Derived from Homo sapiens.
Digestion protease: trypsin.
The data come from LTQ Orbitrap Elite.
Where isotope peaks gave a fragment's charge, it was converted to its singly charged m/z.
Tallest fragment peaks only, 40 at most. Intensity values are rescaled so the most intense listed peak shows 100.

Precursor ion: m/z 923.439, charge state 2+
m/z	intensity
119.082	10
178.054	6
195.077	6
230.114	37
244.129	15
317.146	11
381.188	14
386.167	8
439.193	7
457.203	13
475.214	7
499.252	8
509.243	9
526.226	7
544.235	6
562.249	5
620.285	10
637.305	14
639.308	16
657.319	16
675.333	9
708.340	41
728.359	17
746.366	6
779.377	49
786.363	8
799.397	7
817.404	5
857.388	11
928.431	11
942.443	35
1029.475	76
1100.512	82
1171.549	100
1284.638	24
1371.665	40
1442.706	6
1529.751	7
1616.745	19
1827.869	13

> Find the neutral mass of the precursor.
It is 1844.863 Da, since (m/z − 1.00728) × 2 gives that value.

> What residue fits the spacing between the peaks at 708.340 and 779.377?
Gap 71.037: alanine (A), residue mass 71.037.

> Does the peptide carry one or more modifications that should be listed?
No, none to report.

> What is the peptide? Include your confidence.
TQSSASLAASYAAQQHPQ
Probability: 99%
Alternatives: -

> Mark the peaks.
230.114 (b2), 244.129 (y2), 317.146 (b3), 381.188 (y3), 386.167 (b4-18), 457.203 (b5-18), 475.214 (b5), 509.243 (y4), 544.235 (b6-18), 562.249 (b6), 620.285 (y5-17), 637.305 (y5), 657.319 (b7-18), 675.333 (b7), 708.340 (y6), 728.359 (b8-18), 746.366 (b8), 779.377 (y7), 799.397 (b9-18), 817.404 (b9), 942.443 (y8), 1029.475 (y9), 1100.512 (y10), 1171.549 (y11), 1284.638 (y12), 1371.665 (y13), 1442.706 (y14)

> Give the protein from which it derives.
RNA-binding protein 14 (RBM14, Q96PK6), residues 518 to 535.

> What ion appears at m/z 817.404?
m/z 817.404 is labelled b9, which refers to the first 9 residues (TQSSASLAA), charge 1+.

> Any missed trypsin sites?
None.

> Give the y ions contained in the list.
y2, y3, y4, y5, y6, y7, y8, y9, y10, y11, y12, y13 and y14.